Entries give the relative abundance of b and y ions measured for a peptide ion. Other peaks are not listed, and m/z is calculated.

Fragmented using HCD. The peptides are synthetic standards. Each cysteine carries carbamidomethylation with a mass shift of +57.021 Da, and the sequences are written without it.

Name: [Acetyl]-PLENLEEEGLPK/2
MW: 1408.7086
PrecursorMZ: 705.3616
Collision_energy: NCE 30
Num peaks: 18
147.113 10 y1
244.166 100 y2
253.155 80 b2
357.250 10 y3
382.197 36 b3
414.271 17 y4
457.745 1 y8(2+)
496.240 27 b4
543.314 11 y5
609.324 35 b5
672.356 15 y6
738.367 10 b6
801.399 35 y7
867.409 3 b7
914.483 20 y8
1028.526 41 y9
1157.568 26 y10
1270.652 10 y11

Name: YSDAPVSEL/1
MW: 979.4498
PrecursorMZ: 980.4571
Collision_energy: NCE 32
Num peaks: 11
251.103 7 b2
261.145 2 y2
348.177 20 y3
366.130 48 b3
437.167 23 b4
534.219 23 b5
544.298 100 y5
615.335 5 y6
633.288 9 b6
720.320 3 b7
849.362 4 b8

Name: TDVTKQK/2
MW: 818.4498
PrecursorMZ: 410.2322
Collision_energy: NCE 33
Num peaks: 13
147.113 31 y1
217.082 93 b2
275.171 49 y2
302.195 19 y5(2+)
316.150 12 b3
359.708 15 y6(2+)
403.266 40 y3
417.198 4 b4
504.314 100 y4
545.293 2 b5
603.382 71 y5
673.352 4 b6
718.409 41 y6

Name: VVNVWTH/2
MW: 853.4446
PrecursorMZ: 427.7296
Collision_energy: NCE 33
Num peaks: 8
156.077 100 y1
199.144 32 b2
257.124 90 y2
313.187 19 b3
443.204 51 y3
542.272 15 y4
656.315 42 y5
755.383 10 y6

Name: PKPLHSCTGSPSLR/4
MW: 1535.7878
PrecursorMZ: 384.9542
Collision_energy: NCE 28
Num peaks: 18
175.119 20 y1
226.155 23 b2
236.648 63 y4(2+)
280.164 3 y5(2+)
287.179 4 b5(2+)
288.203 21 y2
330.695 3 b6(2+)
355.843 5 b10(3+)
375.235 84 y3
410.710 5 b7(2+)
439.213 4 y8(2+)
461.234 10 b8(2+)
472.288 100 y4
489.745 29 b9(2+)
533.261 19 b10(2+)
559.320 5 y5
573.351 3 b5
616.341 2 y6

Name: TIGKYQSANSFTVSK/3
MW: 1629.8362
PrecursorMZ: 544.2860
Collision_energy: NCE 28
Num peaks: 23
147.113 9 y1
215.139 22 b2
234.145 12 y2
333.213 5 y3
389.708 2 b7(2+)
434.261 8 y4
482.248 1 b9(2+)
525.764 1 b10(2+)
534.770 2 y10(2+)
563.319 1 b5
581.329 6 y5
616.301 3 y11(2+)
668.361 10 y6
680.349 3 y12(2+)
708.859 100 y13(2+)
765.402 9 y14(2+)
778.409 2 b7
782.404 16 y7
849.446 1 b8
853.441 4 y8
940.473 9 y9
1068.532 4 y10
1231.595 5 y11

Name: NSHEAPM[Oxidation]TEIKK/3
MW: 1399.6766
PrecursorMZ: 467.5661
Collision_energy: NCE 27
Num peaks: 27
147.113 46 y1
202.082 17 b2
270.114 6 b5(2+)
275.208 20 y2
309.695 17 y5(2+)
318.640 76 b6(2+)
339.141 17 b3
388.292 34 y3
392.158 35 b7(2+)
431.739 62 y7(2+)
442.682 6 b8(2+)
467.257 19 y8(2+)
468.184 23 b4
517.334 37 y4
531.779 13 y9(2+)
539.221 100 b5
600.308 51 y10(2+)
618.382 100 y5
627.793 6 b11(2+)
636.274 3 b6
643.824 16 y11(2+)
765.417 18 y6
783.309 9 b7
862.470 8 y7
933.507 3 y8
1013.399 3 b9
1126.483 3 b10

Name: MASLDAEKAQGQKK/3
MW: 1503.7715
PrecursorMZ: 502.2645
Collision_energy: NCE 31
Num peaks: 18
147.113 12 y1
203.085 20 b2
275.208 4 y2
290.117 5 b3
394.243 2 y7(2+)
458.764 3 y8(2+)
460.288 5 y4
494.283 17 y9(2+)
551.796 29 y10(2+)
588.346 3 y5
608.338 17 y11(2+)
651.854 100 y12(2+)
659.383 9 y6
687.373 82 y13(2+)
787.478 6 y7
916.521 3 y8
987.558 2 y9
1102.585 3 y10

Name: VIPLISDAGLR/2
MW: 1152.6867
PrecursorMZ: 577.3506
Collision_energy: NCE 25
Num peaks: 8
213.160 5 b2
416.262 2 y4
471.274 100 y9(2+)
527.816 1 y10(2+)
618.321 6 y6
731.405 9 y7
844.489 2 y8
941.541 16 y9

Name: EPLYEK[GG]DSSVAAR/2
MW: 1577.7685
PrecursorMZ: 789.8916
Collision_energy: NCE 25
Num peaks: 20
175.119 27 y1
246.156 25 y2
317.193 50 y3
340.187 11 b3
416.262 10 y4
503.294 14 y5
538.770 7 y9(2+)
590.326 51 y6
620.302 83 y10(2+)
632.293 7 b5
676.844 52 y11(2+)
705.353 88 y7
725.370 46 y12(2+)
874.430 10 b6
947.490 98 y8
989.457 7 b7
1076.533 100 y9
1239.596 52 y10
1333.627 6 b11
1352.680 19 y11

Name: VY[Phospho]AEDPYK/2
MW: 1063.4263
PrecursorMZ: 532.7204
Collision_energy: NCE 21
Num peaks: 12
147.113 10 y1
310.176 3 y2
343.105 49 b2
407.229 100 y3
414.142 8 b3
483.186 99 y7(2+)
651.298 5 y5
658.212 81 b5
722.336 46 y6
755.265 2 b6
918.328 4 b7
965.365 56 y7

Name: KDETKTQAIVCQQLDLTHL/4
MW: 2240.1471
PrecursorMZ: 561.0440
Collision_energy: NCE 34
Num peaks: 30
132.102 35 y1
242.150 5 y4(2+)
244.129 10 b2
269.161 100 y2
356.205 3 y6(2+)
370.208 39 y3
372.208 3 b10(3+)
373.172 6 b3
416.214 4 b7(2+)
425.552 4 b11(3+)
451.733 26 b8(2+)
468.238 5 b12(3+)
474.219 9 b4
483.293 23 y4
508.275 58 b9(2+)
510.924 3 b13(3+)
557.809 79 b10(2+)
598.320 75 y5
602.314 10 b5
637.824 15 b11(2+)
701.853 9 b12(2+)
703.362 4 b6
711.404 41 y6
765.883 5 b13(2+)
822.425 11 b14(2+)
831.421 2 b7
839.462 5 y7
902.458 6 b8
1015.542 7 b9
1114.610 6 b10

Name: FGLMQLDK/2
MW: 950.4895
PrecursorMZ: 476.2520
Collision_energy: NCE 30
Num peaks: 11
147.113 9 y1
205.097 30 b2
262.140 14 y2
317.665 2 y5(2+)
318.181 12 b3
374.207 4 y6(2+)
375.224 18 y3
503.282 18 y4
634.323 58 y5
747.407 38 y6
804.428 100 y7